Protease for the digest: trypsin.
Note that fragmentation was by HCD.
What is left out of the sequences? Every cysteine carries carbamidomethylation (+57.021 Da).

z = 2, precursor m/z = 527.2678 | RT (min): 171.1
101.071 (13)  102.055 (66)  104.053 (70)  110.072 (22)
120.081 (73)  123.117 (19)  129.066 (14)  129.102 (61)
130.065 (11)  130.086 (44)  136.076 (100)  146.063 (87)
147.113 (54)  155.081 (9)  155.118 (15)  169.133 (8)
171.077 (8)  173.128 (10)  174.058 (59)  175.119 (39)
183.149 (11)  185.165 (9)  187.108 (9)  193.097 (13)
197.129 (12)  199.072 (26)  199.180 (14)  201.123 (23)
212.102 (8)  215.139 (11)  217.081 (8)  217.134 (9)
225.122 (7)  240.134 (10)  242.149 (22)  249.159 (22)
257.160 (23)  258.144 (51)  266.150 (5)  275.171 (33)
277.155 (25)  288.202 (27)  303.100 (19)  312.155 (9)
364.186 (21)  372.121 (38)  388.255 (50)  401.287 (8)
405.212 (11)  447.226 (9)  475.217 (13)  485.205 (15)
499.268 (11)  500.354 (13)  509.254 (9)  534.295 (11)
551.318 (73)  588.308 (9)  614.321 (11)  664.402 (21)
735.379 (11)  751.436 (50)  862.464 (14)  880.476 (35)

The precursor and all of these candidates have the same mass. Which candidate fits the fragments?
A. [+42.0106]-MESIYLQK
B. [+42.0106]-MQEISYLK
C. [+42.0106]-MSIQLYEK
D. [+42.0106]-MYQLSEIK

Option A: [+42.0106]-MESIYLQK. Series b and y, matched ions: 9 for A, 3 for B, 3 for C and 3 for D.

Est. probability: 0.99
Labelled peaks:
ion	m/z
y1	147.113
y2	275.171
y3	388.255
y4	551.318
y5	664.402
y6	751.436
y7	880.476
b1	174.058
b2	303.100
y1-H2O	129.102
y1-NH3	130.086
y2-H2O	257.160
y2-NH3	258.144
y4-NH3	534.295
y7-H2O	862.464
b3-H2O	372.121
b4-H2O	485.205
a1	146.063
SI-CO internal	173.128
ES-H2O internal	199.072
SI internal	201.123
ES internal	217.081
LQ internal	242.149
IY-CO internal	249.159
IY internal	277.155
SIY internal	364.186
YLQ internal	405.212
immonium Q	101.071
immonium E	102.055
immonium M	104.053
immonium Y	136.076